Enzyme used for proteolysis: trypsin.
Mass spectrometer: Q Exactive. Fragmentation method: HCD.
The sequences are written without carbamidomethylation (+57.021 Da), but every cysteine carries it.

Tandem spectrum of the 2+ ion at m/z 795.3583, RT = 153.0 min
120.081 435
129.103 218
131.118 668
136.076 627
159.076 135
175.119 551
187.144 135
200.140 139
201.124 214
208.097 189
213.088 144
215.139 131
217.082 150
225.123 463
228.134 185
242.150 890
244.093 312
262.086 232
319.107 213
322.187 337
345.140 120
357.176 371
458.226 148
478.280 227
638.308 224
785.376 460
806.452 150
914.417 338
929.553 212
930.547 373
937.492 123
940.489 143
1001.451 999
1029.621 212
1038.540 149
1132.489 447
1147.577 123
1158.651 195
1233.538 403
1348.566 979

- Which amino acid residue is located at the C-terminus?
  Arginine, symbol R.

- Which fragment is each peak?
  120.081: immonium F
175.119: y1
217.082: internal-DT
225.123: b2-NH3
242.150: b2
244.093: internal-QD
322.187: y2
345.140: internal-QDT
357.176: b3
458.226: b4
478.280: y4
638.308: y5
785.376: y6
914.417: y7
1001.451: y8
1132.489: y9
1233.538: y10
1348.566: y11

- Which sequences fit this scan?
  LQDTMSEFCGVFR
Confidence: 99%

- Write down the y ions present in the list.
  y1, y2, y4, y5, y6, y7, y8, y9, y10 and y11.

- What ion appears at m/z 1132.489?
  Assignment for m/z 1132.489: y9, i.e. the last 9 residues (MSEFCGVFR), charge 1+.

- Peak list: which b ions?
  b2, b3 and b4.

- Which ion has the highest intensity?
  Peak m/z 1001.451 -> y8: the last 8 residues (SEFCGVFR), charge 1+.